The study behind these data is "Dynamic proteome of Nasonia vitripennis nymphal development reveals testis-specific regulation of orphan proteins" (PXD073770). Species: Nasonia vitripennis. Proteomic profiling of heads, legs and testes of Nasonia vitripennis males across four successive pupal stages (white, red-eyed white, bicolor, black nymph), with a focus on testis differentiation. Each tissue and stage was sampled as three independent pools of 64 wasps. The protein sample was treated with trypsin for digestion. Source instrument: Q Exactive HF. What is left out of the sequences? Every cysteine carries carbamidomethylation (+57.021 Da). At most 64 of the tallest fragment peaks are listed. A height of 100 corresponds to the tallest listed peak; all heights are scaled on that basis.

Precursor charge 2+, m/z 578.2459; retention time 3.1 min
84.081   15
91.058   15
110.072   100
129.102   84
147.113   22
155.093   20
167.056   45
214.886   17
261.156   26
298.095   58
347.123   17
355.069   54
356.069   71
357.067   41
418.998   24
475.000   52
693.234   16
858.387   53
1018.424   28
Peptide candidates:
1. HCHEETTNK [0.99]
Modifications: only the fixed ones
Theoretical neutral mass: 1154.4775 Da
Error: -0.2 ppm
Explained intensity: 55%
Backbone bonds with an ion: 5 of 8
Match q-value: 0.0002
From protein: Eukaryotic translation initiation factor 3 subunit H (100120190, A0A7M7LLN4)
Location: 33-41
Protein's organism: Nasonia vitripennis
Peaks accounted for:
mz,ion
84.081,immonium K-NH3
110.072,immonium H
129.102,y1-H2O
147.113,y1
261.156,y2
298.095,b2
347.123,b5++
693.234,b5
858.387,y7
1018.424,y8